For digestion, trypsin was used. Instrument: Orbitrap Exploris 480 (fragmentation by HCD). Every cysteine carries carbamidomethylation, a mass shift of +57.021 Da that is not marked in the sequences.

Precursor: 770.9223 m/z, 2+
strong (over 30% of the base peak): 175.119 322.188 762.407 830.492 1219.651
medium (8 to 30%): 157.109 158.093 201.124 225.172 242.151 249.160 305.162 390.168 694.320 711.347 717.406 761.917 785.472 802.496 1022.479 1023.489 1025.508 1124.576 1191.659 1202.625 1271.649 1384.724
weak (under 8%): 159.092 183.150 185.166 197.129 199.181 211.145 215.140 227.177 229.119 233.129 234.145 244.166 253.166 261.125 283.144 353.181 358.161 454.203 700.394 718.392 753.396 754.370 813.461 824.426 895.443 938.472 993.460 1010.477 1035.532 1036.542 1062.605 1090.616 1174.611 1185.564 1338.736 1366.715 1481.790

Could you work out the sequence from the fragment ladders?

Given a precursor m/z of 770.9223 and a charge of 2+, the neutral mass equals 1539.830 Da.

y series, read from the C-terminus, starting from water plus a proton (19.018):
y1 175.119: +156.101 = R
y2 322.188: +147.069 = F
y(n) 711.347: +389.159 = a gap that this step does not resolve
y(n) 824.426: +113.079 = L/I
y(n) 938.472: +114.046 = N
y(n) 1025.508: +87.036 = S
y(n) 1124.576: +99.068 = V
y(n) 1271.649: +147.073 = F
y(n) 1384.724: +113.075 = L/I
Gap between the last y ion and the whole peptide (MH+): 156.11 = R

Starting from a proton (1.007), the b series reads from the N-terminus:
b(n) 717.406: +716.399 = a gap that this step does not resolve
b(n) 830.492: +113.086 = L/I
b(n) 1090.616: +260.124 = a gap that fits L/I + M(+15.99), or P + Y (order open)
b(n) 1219.651: +129.035 = E
b(n) 1366.715: +147.064 = F
Gap from the last b ion to MH+ - H2O: 156.11 = R

Together the steps give RLFVSNL<260.124>EFR, with each open stretch written as its mass. Mass does not tell L from I, so L stands for either.

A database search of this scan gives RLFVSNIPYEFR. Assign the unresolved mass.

260.124: PY, 260.116 by calculation
The peptide's calculated mass is 1539.820 Da.

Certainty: almost certain
Labelled peaks:
  762.407 prec-NH3^2+
  322.188 y2
  1219.651 b10
  175.119 y1
  830.492 b7
  802.496 a7
  1384.724 y11
  711.347 y5
  1191.659 a10
  1025.508 y8
  717.406 b6
  1271.649 y10
  694.320 y5-NH3
  1124.576 y9
  761.917 prec-H2O^2+
  157.109 y1-H2O
  390.168 int. PYE
  158.093 y1-NH3
  305.162 y2-NH3
  1202.625 b10-NH3
  1366.715 b11
  1090.616 b9
  183.150 int. IP-CO
  211.145 int. IP
  813.461 b7-NH3
  1062.605 a9
  233.129 int. PY-CO
  253.166 b2-NH3
  938.472 y7
  261.125 int. PY
  824.426 y6